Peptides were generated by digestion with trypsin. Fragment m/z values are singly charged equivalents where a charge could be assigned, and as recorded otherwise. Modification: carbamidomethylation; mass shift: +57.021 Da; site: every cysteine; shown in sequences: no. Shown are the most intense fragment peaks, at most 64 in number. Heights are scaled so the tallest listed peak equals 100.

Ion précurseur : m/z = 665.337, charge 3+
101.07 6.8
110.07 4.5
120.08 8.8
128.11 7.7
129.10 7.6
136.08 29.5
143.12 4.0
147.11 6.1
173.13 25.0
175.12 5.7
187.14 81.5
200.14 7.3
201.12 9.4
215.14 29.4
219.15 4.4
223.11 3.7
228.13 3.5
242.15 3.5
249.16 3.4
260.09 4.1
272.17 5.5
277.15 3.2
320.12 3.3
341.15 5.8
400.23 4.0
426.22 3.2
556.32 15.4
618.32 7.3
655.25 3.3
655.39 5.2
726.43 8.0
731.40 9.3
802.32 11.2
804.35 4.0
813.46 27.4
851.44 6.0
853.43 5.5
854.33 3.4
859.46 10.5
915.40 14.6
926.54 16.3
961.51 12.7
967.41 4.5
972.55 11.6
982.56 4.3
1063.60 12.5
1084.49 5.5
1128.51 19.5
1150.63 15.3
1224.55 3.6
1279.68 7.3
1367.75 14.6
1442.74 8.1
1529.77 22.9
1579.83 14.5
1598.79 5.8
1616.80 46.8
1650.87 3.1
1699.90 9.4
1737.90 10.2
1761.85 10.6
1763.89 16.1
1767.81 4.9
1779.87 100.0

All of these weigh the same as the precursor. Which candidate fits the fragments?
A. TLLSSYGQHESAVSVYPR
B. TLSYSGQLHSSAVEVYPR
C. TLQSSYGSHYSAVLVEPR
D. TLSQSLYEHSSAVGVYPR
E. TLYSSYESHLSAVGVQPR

(E)
Matched b and y fragment ions: 4 for A, 6 for B, 4 for C, 4 for D and 16 for E.

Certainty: almost certain, 99%
Fragment ions:
175.12,y1 +R
272.17,y2 +P
400.23,y3 +Q
556.32,y5 +GV
655.39,y6 +V
726.43,y7 +A
813.46,y8 +S
926.54,y9 +L
1063.60,y10 +H
1150.63,y11 +S
1279.68,y12 +E
1442.74,y13 +Y
1529.77,y14 +S
1616.80,y15 +S
1779.87,y16 +Y
215.14,b2 +TL
1598.79,y15-H2O
1761.85,y16-H2O
187.14,a2
173.13,internal LS-CO
200.14,internal VQ-CO
201.12,internal LS
228.13,internal VQ
249.16,internal LY-CO
277.15,internal LY
101.07,Q immonium
110.07,H immonium
136.08,Y immonium